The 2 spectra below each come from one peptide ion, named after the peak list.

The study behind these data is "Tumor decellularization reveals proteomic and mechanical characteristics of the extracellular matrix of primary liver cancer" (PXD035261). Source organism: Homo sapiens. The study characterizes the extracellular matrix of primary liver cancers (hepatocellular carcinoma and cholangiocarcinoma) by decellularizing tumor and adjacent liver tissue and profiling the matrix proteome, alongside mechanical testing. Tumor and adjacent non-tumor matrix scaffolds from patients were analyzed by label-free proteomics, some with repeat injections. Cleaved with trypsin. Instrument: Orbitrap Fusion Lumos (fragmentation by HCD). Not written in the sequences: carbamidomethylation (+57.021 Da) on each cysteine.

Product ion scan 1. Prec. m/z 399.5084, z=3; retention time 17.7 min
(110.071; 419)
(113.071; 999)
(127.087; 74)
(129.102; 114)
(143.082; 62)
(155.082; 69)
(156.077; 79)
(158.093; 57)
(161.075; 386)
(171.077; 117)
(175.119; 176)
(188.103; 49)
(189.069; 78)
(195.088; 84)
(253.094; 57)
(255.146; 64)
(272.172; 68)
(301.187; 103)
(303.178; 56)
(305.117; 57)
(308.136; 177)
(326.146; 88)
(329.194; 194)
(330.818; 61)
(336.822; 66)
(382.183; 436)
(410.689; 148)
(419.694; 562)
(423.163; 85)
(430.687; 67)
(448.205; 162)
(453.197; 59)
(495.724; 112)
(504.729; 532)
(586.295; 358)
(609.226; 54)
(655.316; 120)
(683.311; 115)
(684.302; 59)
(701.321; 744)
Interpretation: GMP[+15.9949]GHN[+0.9840]GEAGPR
Chance of being right: 99%
Peak assignments: 110.07 -> imm(H), 127.09 -> internal GP-CO, 143.08 -> internal P[+15.9949]G-CO, 155.08 -> internal GP, 158.09 -> y1-NH3, 161.08 -> a2, 171.08 -> internal P[+15.9949]G, 175.12 -> y1, 189.07 -> b2, 195.09 -> internal GH, 253.09 -> internal HN[+0.9840], 255.15 -> y2-NH3, 272.17 -> y2, 308.14 -> internal P[+15.9949]GH, 329.19 -> y3, 336.82 -> y10(3+), 410.69 -> y8-H2O(2+), 419.69 -> y8(2+), 423.16 -> internal P[+15.9949]GHN[+0.9840], 448.21 -> y9(2+), 495.72 -> y10-H2O(2+), 504.73 -> y10(2+), 586.30 -> y6, 609.23 -> internal P[+15.9949]GHN[+0.9840]GE, 683.31 -> y7-H2O, 684.30 -> y7-NH3, 701.32 -> y7

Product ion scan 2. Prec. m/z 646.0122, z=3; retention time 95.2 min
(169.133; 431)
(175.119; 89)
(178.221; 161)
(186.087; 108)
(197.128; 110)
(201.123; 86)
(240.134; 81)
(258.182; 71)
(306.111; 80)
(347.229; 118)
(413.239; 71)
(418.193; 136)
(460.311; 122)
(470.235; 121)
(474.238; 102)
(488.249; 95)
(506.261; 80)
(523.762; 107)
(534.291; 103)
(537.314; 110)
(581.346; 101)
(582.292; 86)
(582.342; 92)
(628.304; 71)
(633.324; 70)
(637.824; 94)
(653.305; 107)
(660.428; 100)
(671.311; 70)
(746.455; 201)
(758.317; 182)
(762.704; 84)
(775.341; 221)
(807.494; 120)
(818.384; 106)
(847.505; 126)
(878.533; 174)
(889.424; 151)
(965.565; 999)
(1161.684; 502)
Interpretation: ANQGVTGM[+15.9949]PVSAFTVILSK
Chance of being right: 99%
Peak assignments: 169.13 -> internal PV-CO, 186.09 -> b2, 197.13 -> internal PV, 201.12 -> internal VT, 306.11 -> internal TGM[+15.9949], 347.23 -> y3, 460.31 -> y4, 470.24 -> b5, 581.35 -> y11(2+), 628.30 -> b7, 660.43 -> y6, 758.32 -> b8-NH3, 775.34 -> b8, 807.49 -> y7, 878.53 -> y8, 965.57 -> y9, 1161.68 -> y11